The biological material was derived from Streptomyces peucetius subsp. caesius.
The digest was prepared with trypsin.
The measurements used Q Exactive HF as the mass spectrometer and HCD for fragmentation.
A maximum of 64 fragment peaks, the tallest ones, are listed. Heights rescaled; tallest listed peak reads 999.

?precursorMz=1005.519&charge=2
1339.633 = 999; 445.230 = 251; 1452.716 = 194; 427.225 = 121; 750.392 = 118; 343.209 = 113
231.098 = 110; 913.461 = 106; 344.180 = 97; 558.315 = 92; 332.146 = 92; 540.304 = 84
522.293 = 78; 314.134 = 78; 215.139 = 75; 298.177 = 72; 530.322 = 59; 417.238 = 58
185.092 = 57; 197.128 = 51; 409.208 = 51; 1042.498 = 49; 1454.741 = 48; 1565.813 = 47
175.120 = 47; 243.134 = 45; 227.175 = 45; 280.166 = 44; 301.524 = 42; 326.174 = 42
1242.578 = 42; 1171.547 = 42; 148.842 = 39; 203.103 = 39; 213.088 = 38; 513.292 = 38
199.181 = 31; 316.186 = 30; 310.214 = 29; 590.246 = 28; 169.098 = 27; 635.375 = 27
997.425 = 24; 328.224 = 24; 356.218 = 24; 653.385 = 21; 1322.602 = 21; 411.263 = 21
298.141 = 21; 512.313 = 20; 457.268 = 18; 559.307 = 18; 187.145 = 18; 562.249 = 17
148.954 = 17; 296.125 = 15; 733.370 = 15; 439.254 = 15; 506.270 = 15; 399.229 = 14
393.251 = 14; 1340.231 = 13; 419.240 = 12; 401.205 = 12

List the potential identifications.
ITTEILPAEEYPFYPAR
P(correct): 99%
Next best: none

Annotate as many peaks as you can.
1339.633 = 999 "y(11)"; 445.230 = 251 "b(4)"; 1452.716 = 194 "y(12)"; 427.225 = 121 "b(4)-18"; 750.392 = 118 "y(6)"; 343.209 = 113 "y(3)"
231.098 = 110 "internal TE"; 913.461 = 106 "y(7)"; 344.180 = 97 "internal TEI"; 558.315 = 92 "b(5)"; 332.146 = 92 "internal TTE"; 540.304 = 84 "b(5)-18"
522.293 = 78 "none"; 314.134 = 78 "internal TTE-18"; 215.139 = 75 "b(2)"; 298.177 = 72 "b(3)-18"; 530.322 = 59 "a(5)"; 417.238 = 58 "a(4)"
185.092 = 57 "internal TT-18"; 197.128 = 51 "b(2)-18"; 409.208 = 51 "none"; 1042.498 = 49 "y(8)"; 1454.741 = 48 "none"; 1565.813 = 47 "y(13)"
175.120 = 47 "y(1)"; 243.134 = 45 "internal EI"; 227.175 = 45 "internal IL"; 280.166 = 44 "none"; 301.524 = 42 "none"; 326.174 = 42 "none"
1242.578 = 42 "y(10)"; 1171.547 = 42 "y(9)"; 148.842 = 39 "none"; 203.103 = 39 "internal TT"; 213.088 = 38 "internal TE-18"; 513.292 = 38 "none"
199.181 = 31 "internal IL-28"; 316.186 = 30 "b(3)"; 310.214 = 29 "none"; 590.246 = 28 "internal PAEEY"; 169.098 = 27 "internal PA"; 635.375 = 27 "none"
997.425 = 24 "none"; 328.224 = 24 "none"; 356.218 = 24 "internal EIL"; 653.385 = 21 "b(6)-18"; 1322.602 = 21 "y(11)-17"; 411.263 = 21 "none"
298.141 = 21 "internal PAE"; 512.313 = 20 "none"; 457.268 = 18 "internal TEIL"; 559.307 = 18 "none"; 187.145 = 18 "a(2)"; 562.249 = 17 "none"
148.954 = 17 "none"; 296.125 = 15 "none"; 733.370 = 15 "y(6)-17"; 439.254 = 15 "none"; 506.270 = 15 "y(4)"; 399.229 = 14 "none"
393.251 = 14 "none"; 1340.231 = 13 "none"; 419.240 = 12 "none"; 401.205 = 12 "none"

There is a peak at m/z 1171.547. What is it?
m/z 1171.547 is identified as y(9), representing the last 9 residues (EEYPFYPAR), charge 1+.